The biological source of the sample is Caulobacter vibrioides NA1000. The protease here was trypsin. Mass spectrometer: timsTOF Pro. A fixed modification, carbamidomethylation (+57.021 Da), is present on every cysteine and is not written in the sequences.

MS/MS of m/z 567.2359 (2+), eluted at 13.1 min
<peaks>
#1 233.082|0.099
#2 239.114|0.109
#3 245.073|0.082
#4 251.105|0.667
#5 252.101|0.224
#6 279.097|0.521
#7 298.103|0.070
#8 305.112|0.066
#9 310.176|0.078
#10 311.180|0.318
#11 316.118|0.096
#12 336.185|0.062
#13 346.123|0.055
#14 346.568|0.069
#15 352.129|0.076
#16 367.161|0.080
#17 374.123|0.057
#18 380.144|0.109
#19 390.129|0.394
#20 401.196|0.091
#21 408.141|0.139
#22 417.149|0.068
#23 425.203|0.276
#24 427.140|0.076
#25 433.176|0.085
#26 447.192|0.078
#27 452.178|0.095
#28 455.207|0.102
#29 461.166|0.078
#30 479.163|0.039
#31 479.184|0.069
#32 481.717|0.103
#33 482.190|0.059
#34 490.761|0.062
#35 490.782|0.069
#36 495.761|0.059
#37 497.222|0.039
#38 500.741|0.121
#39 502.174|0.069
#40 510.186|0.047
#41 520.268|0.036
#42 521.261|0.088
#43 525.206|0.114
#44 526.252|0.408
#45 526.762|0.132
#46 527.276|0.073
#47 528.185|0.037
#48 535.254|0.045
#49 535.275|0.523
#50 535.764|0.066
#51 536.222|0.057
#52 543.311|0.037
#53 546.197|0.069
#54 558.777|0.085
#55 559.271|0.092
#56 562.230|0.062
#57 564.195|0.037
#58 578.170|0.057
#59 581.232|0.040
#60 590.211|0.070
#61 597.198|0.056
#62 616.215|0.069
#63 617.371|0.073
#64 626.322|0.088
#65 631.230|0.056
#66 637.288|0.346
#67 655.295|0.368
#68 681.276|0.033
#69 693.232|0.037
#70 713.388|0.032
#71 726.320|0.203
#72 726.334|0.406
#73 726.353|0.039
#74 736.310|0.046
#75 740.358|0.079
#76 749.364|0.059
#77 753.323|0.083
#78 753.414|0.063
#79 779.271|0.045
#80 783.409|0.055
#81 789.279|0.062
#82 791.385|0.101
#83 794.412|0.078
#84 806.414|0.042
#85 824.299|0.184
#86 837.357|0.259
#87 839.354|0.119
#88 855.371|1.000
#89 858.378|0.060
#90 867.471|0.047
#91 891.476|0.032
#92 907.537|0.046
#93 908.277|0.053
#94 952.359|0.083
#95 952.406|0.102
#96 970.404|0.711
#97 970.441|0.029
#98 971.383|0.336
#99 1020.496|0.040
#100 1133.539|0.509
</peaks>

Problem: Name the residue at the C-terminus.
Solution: Residue: lysine (K).

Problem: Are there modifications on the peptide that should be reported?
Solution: Negative.

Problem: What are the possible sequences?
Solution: YDEAETDYK (confidence 0.99)

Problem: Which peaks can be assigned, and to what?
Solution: y2 +YK at 310.176 | y3 +D at 425.203 | y4 +T at 526.252 | y5 +E at 655.295 | y6 +A at 726.334 | y7 +E at 855.371 | y8 +D at 970.404 | b2 +YD at 279.097 | b3 +E at 408.141 | b4 +A at 479.184 | b7 +ETD at 824.299 | y5-H2O at 637.288 | y7-H2O at 837.357 | y8-H2O at 952.406 | b3-H2O at 390.129 | b4-H2O at 461.166 | b5-H2O at 590.211 | a2 at 251.105 | a3 at 380.144 | int(DEA-H2O) at 298.103 | int(DEA) at 316.118 | int(ETD) at 346.123